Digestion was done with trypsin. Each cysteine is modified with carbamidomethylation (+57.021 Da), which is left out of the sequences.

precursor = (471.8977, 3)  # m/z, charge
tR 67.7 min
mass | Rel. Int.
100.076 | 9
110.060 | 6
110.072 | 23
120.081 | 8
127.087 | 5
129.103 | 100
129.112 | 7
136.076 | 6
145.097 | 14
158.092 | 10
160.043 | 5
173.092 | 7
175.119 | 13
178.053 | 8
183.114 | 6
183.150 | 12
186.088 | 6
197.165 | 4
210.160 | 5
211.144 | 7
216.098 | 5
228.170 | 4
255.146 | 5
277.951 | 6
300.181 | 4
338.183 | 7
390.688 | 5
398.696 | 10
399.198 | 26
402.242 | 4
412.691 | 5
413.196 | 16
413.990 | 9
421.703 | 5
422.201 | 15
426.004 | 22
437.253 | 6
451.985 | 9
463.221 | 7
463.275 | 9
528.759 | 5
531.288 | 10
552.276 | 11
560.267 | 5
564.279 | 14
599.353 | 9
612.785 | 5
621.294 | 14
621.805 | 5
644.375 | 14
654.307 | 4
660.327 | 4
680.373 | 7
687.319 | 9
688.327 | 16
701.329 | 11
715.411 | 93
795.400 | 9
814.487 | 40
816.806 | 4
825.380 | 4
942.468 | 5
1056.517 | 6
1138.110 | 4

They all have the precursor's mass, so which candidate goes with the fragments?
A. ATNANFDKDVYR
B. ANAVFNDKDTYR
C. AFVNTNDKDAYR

A. How many b and y ions does each candidate match? 12 for A, 4 for B and 2 for C.

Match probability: 99%
What each peak is: y1 (175.119), y2 (338.183), y3 (437.253), y4 (552.276), y5 (680.373), y6 (795.400), y7 (942.468), y8 (1056.517), y8++ (528.759), y9++ (564.279), y10++ (621.294), b2 (173.092), y1-NH3 (158.092), y7-NH3++ (463.221), y10-NH3++ (612.785), a2 (145.097), imm F (120.081), imm R (129.112), imm Y (136.076)